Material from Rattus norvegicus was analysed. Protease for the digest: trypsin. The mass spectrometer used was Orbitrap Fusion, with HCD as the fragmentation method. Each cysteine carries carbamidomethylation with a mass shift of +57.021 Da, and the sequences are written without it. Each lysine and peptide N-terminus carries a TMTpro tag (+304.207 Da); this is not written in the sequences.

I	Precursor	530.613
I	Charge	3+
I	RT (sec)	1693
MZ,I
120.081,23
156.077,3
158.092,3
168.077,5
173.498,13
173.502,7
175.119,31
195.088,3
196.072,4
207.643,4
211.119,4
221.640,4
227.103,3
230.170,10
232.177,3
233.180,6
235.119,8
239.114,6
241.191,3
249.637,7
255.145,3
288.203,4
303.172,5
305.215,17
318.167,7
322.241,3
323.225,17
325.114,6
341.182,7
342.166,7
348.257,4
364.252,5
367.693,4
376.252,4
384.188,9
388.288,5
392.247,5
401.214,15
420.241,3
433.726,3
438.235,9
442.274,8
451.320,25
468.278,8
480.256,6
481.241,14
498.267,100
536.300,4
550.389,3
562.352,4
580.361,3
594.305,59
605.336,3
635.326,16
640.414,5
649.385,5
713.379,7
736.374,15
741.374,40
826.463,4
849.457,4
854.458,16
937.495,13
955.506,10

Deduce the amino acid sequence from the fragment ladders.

Charge 3+ and m/z 530.613 put the neutral mass of the precursor at 1588.817 Da.

y series, C-terminal residue first, counted from water plus a proton (19.018):
y1 175.119: +156.101 = R
y3 401.214: +226.095 = possibly E + P
y4 498.267: +97.053 = P
y5 635.326: +137.059 = H
y6 736.374: +101.048 = T
y7 849.457: +113.083 = L/I
MH+ minus the last y ion: 740.37 = residues left unassigned

b series read N-terminus first; origin at a proton (1.007):
b1 392.247: +391.240 = S with the terminal +304.21
b3 594.305: +202.058 = possibly A + M, or D + S
b4 741.374: +147.069 = F
b5 854.458: +113.084 = L/I
b6 955.506: +101.048 = T

The steps fix S<gap 202.058>FLTHP<gap 226.095>R, where a mass stands for residues that they leave open. L is written for L/I.

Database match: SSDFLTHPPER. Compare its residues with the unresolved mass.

202.058 Da is SD, whose residues add up to 202.059.
226.095 Da is PE, whose residues add up to 226.095.
The peptide's calculated mass is 1588.817 Da.

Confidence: 99%
Assignments: Imm-F = 120.081, y1-NH3 = 158.092, y1 = 175.119, internal TH-CO = 211.119, internal PE = 227.103, internal HP = 235.119, internal TH = 239.114, y4++ = 249.637, intact tag = 305.215, y5++ = 318.167, a1 = 364.252, y3-NH3 = 384.188, b1 = 392.247, y3 = 401.214, y4-H2O = 480.256, y4-NH3 = 481.241, y4 = 498.267, b3 = 594.305, y5 = 635.326, a4 = 713.379, y6 = 736.374, b4 = 741.374, a5 = 826.463, y7 = 849.457, b5 = 854.458, b6-H2O = 937.495, b6 = 955.506